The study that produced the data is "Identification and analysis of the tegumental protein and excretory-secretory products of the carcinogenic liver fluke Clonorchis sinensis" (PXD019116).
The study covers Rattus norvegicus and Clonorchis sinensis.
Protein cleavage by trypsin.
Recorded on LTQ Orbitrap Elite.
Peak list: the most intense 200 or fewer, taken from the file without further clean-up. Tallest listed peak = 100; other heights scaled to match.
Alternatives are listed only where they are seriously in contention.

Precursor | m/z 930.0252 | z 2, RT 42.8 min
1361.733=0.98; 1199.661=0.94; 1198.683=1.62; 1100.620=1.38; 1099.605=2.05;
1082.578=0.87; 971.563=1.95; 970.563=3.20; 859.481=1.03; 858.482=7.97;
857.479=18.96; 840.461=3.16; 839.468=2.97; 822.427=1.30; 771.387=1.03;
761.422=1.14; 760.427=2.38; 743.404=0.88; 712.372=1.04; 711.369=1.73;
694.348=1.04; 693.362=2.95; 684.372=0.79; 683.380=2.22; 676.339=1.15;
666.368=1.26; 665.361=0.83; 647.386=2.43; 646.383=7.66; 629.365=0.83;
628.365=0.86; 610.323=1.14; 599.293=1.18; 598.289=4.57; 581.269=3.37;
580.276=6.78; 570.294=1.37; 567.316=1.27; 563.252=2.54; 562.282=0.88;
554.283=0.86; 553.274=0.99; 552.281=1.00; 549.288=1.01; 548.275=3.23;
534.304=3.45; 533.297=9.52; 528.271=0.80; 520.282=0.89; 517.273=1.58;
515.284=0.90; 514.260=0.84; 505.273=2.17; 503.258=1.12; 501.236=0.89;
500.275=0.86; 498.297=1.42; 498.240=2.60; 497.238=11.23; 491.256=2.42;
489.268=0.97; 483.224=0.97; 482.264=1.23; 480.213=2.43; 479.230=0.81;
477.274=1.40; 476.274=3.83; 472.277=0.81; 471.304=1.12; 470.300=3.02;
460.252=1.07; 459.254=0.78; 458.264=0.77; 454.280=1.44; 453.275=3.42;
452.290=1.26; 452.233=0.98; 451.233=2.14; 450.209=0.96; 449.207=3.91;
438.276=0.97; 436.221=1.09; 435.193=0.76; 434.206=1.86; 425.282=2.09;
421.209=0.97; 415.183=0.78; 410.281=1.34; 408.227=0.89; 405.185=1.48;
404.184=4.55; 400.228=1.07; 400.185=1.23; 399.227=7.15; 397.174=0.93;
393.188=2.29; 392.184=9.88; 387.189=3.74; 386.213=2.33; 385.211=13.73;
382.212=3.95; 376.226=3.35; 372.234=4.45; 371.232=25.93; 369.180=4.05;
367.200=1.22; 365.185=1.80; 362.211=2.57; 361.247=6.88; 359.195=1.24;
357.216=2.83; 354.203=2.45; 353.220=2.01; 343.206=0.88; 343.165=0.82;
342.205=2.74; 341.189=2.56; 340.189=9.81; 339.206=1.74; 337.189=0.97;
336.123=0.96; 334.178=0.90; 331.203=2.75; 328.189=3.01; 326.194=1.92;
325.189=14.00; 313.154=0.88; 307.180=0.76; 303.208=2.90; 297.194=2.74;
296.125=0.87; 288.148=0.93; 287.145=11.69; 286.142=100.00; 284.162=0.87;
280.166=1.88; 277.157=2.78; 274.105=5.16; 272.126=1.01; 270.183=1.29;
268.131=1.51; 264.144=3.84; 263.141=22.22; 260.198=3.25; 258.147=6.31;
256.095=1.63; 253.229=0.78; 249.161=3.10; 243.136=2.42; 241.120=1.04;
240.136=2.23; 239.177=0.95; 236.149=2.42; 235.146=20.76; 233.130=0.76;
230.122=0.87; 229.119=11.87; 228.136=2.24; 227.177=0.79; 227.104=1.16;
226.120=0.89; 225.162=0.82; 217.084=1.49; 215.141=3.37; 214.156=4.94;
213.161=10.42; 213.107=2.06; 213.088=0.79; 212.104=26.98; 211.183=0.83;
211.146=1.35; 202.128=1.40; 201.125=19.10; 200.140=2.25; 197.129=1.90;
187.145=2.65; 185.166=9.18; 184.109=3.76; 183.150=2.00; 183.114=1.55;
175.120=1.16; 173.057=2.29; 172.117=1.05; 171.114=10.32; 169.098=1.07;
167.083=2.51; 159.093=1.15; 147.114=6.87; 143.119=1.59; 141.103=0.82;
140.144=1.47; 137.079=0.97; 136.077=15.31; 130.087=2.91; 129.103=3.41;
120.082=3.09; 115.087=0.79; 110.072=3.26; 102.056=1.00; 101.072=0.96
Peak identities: 147.11 y1 +K, 260.20 y2 +I, 361.25 y3 +T, 476.27 y4 +D, 533.30 y5 +G, 646.38 y6 +L, 857.48 y8 +PN, 970.56 y9 +L, 1198.68 y11 +VE, 1361.73 y12 +Y, 171.11 b2 +LG, 286.14 b3 +D, 399.23 b4 +I, 498.30 b5 +V, 760.43 b7 +YV, 1099.61 b10 +ELP, 129.10 y1-18, 130.09 y1-17, 458.26 y4-18, 515.28 y5-18, 628.37 y6-18, 743.40 y7-17, 839.47 y8-18, 1082.58 y10-17, 268.13 b3-18, 143.12 a2, 258.15 a3, 371.23 a4, 470.30 a5, 256.10 internal-GDT-18, 274.11 internal-GDT, 325.19 internal-LPN, 328.19 internal-DIV, 340.19 internal-ELP, 342.21 internal-VEL, 362.21 internal-VYV, 376.23 internal-IVY, 382.21 internal-PNLG, 385.21 internal-GDIV, 387.19 internal-LGDT, 392.18 internal-YVE, 400.19 internal-NLGD, 438.28 internal-LPNL, 491.26 internal-DIVY, 497.24 internal-PNLGD, 505.27 internal-YVEL, 598.29 internal-PNLGDT, 102.06 immonium E, 136.08 immonium Y, 137.08 immonium Y iso1, 172.12 b2 iso1, 287.15 b3 iso1, 288.15 b3 iso2, 326.19 internal-LPN iso1, 341.19 internal-ELP iso1, 343.21 internal-VEL iso1, 372.23 a4 iso1, 386.21 internal-GDIV iso1, 393.19 internal-YVE iso1, 400.23 b4 iso1, 471.30 a5 iso1, 477.27 y4 iso1, 498.24 internal-PNLGD iso1, 534.30 y5 iso1, 599.29 internal-PNLGDT iso1, 647.39 y6 iso1, 858.48 y8 iso1, 859.48 y8 iso2, 971.56 y9 iso1
Possible sequences: {"LGDIVYVELPNLGDTIK": 0.99}
Mods: none
Molecular formula: C85H139N19O27
Calculated monoisotopic mass: 1858.0088 Da
Error: +14.6 ppm
Bonds covered: 15 of 16
Protein match: Glycine cleavage system H protein (CSKR_108049, A0A3R7CAX0)
Position in protein: 146-162
Organism: Clonorchis sinensis
Neutral mass: 1858.036 Da